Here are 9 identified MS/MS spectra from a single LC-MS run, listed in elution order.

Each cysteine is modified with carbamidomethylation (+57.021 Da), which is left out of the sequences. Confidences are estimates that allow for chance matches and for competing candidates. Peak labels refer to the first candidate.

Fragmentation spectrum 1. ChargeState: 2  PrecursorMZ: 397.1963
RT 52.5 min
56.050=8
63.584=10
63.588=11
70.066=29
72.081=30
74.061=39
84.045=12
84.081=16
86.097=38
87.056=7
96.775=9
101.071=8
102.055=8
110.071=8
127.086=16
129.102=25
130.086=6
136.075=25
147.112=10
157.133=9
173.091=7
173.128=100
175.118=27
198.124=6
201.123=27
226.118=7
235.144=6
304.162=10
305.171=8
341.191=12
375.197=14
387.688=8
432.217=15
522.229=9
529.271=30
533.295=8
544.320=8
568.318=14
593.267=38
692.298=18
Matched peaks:
- 175.118: y_1
- 304.162: y_2
- 522.229: y_4
- 593.267: y_5
- 201.123: b_2
- 529.271: y_5-CH4SO
- 173.128: a_2
- 84.045: imm. E-H2O
- 86.097: imm. L/I
- 102.055: imm. E
Candidates, best first:
  SLAAM[Oxidation]ER (prob. 98%)
Chemical formula: C31H56N10O12S | Theoretical neutral mass: 792.3800 Da | Share of listed intensity explained: 43% | Residues whose order the peaks leave open: S1-L2, A4-M5

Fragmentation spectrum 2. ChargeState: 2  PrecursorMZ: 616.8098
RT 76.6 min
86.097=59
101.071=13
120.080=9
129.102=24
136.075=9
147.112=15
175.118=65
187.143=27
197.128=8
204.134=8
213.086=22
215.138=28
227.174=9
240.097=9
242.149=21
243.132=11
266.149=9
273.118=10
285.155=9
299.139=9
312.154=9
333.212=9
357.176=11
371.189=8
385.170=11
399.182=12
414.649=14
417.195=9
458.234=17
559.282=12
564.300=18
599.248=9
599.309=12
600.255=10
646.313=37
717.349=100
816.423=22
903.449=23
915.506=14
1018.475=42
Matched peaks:
- 175.118: y_1
- 458.234: y_4
- 559.282: y_5
- 646.313: y_6
- 717.349: y_7
- 816.423: y_8
- 903.449: y_9
- 1018.475: y_10
- 215.138: b_2
- 417.195: b_4
- 197.128: b_2-H2O
- 312.154: b_3-H2O
- 399.182: b_4-H2O
- 187.143: a_2
- 385.170: internal TGPE
- 86.097: imm. L/I
Candidates, best first:
  LTDSVASTGPER (prob. 99%)
Chemical formula: C50H85N15O21 | Theoretical neutral mass: 1231.6044 Da | Share of listed intensity explained: 62% | Residues whose order the peaks leave open: L1-T2, G9-E11

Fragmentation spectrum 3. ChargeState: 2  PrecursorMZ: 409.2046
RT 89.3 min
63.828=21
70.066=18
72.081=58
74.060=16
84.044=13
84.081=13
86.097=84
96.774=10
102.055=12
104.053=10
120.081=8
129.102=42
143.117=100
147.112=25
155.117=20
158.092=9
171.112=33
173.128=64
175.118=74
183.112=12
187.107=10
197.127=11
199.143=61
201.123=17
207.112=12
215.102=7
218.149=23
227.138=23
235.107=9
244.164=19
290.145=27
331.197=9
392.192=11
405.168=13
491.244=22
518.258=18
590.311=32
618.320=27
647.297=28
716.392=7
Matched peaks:
- 175.118: y_1
- 290.145: y_2
- 405.168: y_3
- 518.258: y_4
- 647.297: y_5
- 171.112: b_2
- 158.092: y_1-NH3
- 143.117: a_2
- 84.044: imm. E-H2O
- 86.097: imm. L/I
- 102.055: imm. E
Candidates, best first:
  GLELDDR (prob. 99%)
Chemical formula: C33H56N10O14 | Theoretical neutral mass: 816.3977 Da | Share of listed intensity explained: 40% | Residues whose order the peaks leave open: G1-L2

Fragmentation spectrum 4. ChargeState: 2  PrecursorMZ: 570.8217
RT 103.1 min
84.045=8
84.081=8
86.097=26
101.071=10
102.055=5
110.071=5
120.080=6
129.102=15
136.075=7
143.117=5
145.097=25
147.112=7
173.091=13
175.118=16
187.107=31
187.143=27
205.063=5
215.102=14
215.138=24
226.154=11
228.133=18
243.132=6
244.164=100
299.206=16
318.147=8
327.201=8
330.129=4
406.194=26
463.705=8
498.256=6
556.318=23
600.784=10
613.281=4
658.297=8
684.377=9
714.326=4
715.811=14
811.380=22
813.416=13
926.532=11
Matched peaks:
- 175.118: y_1
- 556.318: y_5
- 684.377: y_6
- 813.416: y_7
- 215.138: b_2
- 187.143: a_2
- 84.045: imm. E-H2O
- 86.097: imm. L/I
- 101.071: imm. Q
- 102.055: imm. E
Candidates, best first:
  TLLEQPGVQR (prob. 99%)
Chemical formula: C49H85N15O16 | Theoretical neutral mass: 1139.6299 Da | Share of listed intensity explained: 27% | Residues whose order the peaks leave open: T1-L2, P6-Q9
Probably mixed in: DVDPTDWHR, 2+, precursor 570.76. Ions: b_2 215.102, b_3 330.129, y_3 498.256, y_4 613.281, y_5 714.326, y_6 811.380

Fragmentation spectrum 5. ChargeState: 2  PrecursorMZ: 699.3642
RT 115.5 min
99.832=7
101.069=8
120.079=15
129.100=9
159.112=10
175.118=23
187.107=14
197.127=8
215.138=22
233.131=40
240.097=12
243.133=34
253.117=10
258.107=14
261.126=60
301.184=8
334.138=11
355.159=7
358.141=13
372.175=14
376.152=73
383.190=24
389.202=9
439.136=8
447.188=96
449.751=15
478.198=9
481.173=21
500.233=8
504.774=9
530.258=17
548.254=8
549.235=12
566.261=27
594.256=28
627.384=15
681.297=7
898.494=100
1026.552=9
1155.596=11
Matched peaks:
- 175.118: y_1
- 627.384: y_5
- 898.494: y_8
- 449.751: y_8²⁺
- 1026.552: y_9
- 1155.596: y_10
- 243.133: b_2
- 372.175: b_3
- 500.233: b_4
- 504.774: y_9-H2O²⁺
- 215.138: a_2
- 355.159: internal EQP
- 101.069: imm. Q
Candidates, best first:
  IEEQPSSPELIR (prob. 90%)
Chemical formula: C60H100N16O22 | Theoretical neutral mass: 1396.7198 Da | Share of listed intensity explained: 32% | Residues whose order the peaks leave open: I1-E2, P5-S7, P8-I11

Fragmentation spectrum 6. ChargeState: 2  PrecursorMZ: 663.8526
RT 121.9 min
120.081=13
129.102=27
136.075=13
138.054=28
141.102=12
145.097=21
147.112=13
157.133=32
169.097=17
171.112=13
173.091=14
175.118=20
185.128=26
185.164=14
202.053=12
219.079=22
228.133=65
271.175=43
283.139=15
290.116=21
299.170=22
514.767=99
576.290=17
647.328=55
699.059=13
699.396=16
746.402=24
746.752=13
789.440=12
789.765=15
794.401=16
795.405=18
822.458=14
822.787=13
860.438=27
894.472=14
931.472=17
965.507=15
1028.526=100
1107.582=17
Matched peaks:
- 175.118: y_1
- 576.290: y_5
- 647.328: y_6
- 746.402: y_7
- 860.438: y_8
- 931.472: y_9
- 1028.526: y_10
- 514.767: y_10²⁺
- 171.112: b_2
- 228.133: b_3
- 299.170: b_4
- 271.175: a_4
- 141.102: internal AP-CO
- 157.133: internal LA-CO
- 169.097: internal AP
- 185.128: internal LA
- 283.139: internal PAN
Candidates, best first:
  LGGAPANVACGLAR (prob. 99%)
Chemical formula: C55H95N19O17S | Theoretical neutral mass: 1325.6874 Da | Share of listed intensity explained: 62% | Residues whose order the peaks leave open: L1-G2, C10-A13

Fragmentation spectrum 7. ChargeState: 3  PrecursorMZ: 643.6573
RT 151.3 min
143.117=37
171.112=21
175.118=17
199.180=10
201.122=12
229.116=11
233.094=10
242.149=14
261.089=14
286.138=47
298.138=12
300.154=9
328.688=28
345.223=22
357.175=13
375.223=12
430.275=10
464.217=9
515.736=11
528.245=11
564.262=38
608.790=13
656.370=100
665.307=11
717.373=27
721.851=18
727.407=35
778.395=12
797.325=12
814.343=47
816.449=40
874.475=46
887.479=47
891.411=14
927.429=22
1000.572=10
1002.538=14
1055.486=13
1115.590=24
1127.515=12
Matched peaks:
- 175.118: y_1
- 430.275: y_4
- 656.370: y_6
- 328.688: y_6²⁺
- 727.407: y_7
- 874.475: y_8
- 1002.538: y_9
- 814.343: b_8
- 927.429: b_9
- 464.217: b_9²⁺
- 1055.486: b_10
- 528.245: b_10²⁺
- 797.325: b_8-NH3
- 242.149: internal IQ
- 298.138: internal APE
Candidates, best first:
  QFHSGEGAIQFAPEAIAR (prob. 90%)
Chemical formula: C86H129N25O26 | Theoretical neutral mass: 1927.9541 Da | Share of listed intensity explained: 44% | Residues whose order the peaks leave open: Q1-A8, P13-E14, A15-A17

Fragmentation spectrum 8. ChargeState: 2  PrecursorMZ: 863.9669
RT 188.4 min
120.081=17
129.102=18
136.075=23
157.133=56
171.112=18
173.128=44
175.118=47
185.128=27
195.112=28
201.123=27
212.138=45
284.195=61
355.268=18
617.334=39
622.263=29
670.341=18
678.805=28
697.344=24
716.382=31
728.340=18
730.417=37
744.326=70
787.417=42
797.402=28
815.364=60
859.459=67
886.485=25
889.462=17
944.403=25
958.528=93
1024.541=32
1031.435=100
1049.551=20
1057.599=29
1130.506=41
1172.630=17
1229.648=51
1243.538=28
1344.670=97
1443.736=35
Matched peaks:
- 175.118: y_1
- 617.334: y_5
- 730.417: y_6
- 859.459: y_7
- 958.528: y_8
- 1057.599: y_9
- 1172.630: y_10
- 1229.648: y_11
- 1344.670: y_12
- 1443.736: y_13
- 171.112: b_2
- 284.195: b_3
- 670.341: b_7
Candidates, best first:
  IGIVDGDVVELSNLQR (prob. 99%)
Chemical formula: C74H127N21O26 | Theoretical neutral mass: 1725.9261 Da | Share of listed intensity explained: 40% | Residues whose order the peaks leave open: I1-G2, S12-Q15

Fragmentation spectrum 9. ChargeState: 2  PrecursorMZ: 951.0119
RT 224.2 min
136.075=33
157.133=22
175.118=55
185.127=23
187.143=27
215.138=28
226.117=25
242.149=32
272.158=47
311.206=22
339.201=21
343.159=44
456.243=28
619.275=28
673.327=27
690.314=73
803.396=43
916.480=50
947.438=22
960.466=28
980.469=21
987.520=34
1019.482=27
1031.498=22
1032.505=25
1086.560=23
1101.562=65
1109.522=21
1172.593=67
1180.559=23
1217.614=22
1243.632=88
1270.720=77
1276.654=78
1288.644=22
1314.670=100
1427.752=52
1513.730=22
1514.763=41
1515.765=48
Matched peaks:
- 175.118: y_1
- 619.275: y_5
- 690.314: y_6
- 803.396: y_7
- 916.480: y_8
- 987.520: y_9
- 1101.562: y_10
- 1172.593: y_11
- 1243.632: y_12
- 1314.670: y_13
- 1427.752: y_14
- 343.159: b_4-H2O
- 456.243: b_5-H2O
- 157.133: internal LA-CO
- 185.127: internal LA
- 187.143: internal TI-CO
- 215.138: internal TI
Candidates, best first:
  STATILAAANALIANNSER (prob. 90%)
Chemical formula: C79H137N25O29 | Theoretical neutral mass: 1900.0014 Da | Share of listed intensity explained: 53% | Residues whose order the peaks leave open: S1-I5, N15-E18

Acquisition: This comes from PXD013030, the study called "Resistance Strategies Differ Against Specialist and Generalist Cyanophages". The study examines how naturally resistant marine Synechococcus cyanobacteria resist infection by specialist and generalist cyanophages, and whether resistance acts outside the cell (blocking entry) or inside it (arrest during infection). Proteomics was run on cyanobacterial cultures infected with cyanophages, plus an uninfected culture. Sample conditions: organism: Synechococcus; treatment: cyanophage infection. Proteolytic enzyme: trypsin. Tandem mass spectra were obtained on Q Exactive by means of HCD fragmentation.